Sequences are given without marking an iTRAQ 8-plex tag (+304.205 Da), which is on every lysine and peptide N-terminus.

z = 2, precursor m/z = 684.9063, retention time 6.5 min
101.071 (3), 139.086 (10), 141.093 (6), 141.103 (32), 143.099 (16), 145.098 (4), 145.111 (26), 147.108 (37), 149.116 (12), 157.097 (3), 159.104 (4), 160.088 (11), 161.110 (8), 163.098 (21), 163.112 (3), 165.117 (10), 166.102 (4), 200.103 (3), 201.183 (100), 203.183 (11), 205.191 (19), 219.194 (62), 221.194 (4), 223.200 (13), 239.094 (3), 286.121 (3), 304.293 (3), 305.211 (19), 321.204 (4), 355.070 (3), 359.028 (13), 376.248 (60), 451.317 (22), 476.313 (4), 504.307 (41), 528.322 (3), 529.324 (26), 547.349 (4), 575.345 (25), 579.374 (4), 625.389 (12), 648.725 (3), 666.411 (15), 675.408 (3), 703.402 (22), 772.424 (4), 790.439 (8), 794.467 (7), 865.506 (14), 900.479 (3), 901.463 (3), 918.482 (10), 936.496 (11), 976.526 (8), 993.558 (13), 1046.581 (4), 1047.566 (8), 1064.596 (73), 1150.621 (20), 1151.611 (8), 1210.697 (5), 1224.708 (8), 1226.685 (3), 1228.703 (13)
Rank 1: AQAQSQK
Assignment confidence: 0.99
Mods: only the fixed ones | Monoisotopic mass: 1367.7982 Da | Explained intensity: 31% | Bond coverage: 6 of 6 | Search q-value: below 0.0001 | From protein: Large ribosomal subunit protein eL34 (A0A3Q1FJC1) | Taxon: Acanthochromis polyacanthus
Annotation:
376.248: b1
504.307: b2
575.345: b3
451.317: y1
703.402: b4
305.211: whole tag
666.411: y3
865.506: y5
993.558: y6
918.482: b6
790.439: b5
976.526: y6-NH3
794.467: y4
772.424: b5-H2O
547.349: a3
476.313: a2
579.374: y2
900.479: b6-H2O
101.071: Q immonium
901.463: b6-NH3
675.408: a4

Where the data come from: Sample: Acanthochromis polyacanthus. The digestion used trypsin. Acquisition was done on Q Exactive HF.